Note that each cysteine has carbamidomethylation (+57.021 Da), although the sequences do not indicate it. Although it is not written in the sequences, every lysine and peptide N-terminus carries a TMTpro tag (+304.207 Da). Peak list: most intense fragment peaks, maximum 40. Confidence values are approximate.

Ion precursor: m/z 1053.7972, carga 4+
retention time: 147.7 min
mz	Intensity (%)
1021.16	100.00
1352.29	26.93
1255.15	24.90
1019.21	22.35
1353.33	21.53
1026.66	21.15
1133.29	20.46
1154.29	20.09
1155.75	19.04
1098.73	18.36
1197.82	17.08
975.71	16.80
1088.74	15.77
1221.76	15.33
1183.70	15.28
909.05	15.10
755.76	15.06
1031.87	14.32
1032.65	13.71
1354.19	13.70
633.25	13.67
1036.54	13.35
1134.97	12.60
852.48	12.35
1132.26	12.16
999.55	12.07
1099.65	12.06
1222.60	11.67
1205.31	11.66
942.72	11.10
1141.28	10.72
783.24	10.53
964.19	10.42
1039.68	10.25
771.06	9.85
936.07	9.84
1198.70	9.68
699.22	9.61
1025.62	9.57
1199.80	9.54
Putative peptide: RAEDYPIDLYYLMDLSYSMKDDLENVK [0.99]
Chemical formula: C171[13C]21H298N36[15N]6O58S2; Calculated mass: 4211.1628 Da; Explained intensity: 29%; Cleavages seen: 8 of 26; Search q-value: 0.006; Source protein: Integrin beta-1 (ITGB1, P05556); Species: Homo sapiens; Order taken from the database: R1-P6, I7-Y10, Y17-K27
Ion assignments: 633.25 a3 or b8^2, 771.06 b10^2, 852.48 b11^2, 909.05 b12^2, 975.71 y11^2, 1019.21 y12^2, 1031.87 b14^2, 1036.54 b6, 1088.74 b15^2, 1132.26 b16^2, 1133.29 y14^2, 1255.15 y16^2

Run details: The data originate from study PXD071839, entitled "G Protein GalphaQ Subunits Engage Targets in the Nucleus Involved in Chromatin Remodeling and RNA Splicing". Sample origin: Homo sapiens. Sample details: strain: HEK293A; material: cells; extract: streptavidin pulldown of biotinylated proteins; multiplexed conditions: Galphaq(Q209L)-TurboID, Galphaq(wild type)-TurboID, TurboID-CaaX control. The protease used was trypsin. Instrument used: Orbitrap Fusion. Fragmentation used: CID. Fragment masses are of low resolution, good to about 0.5 m/z.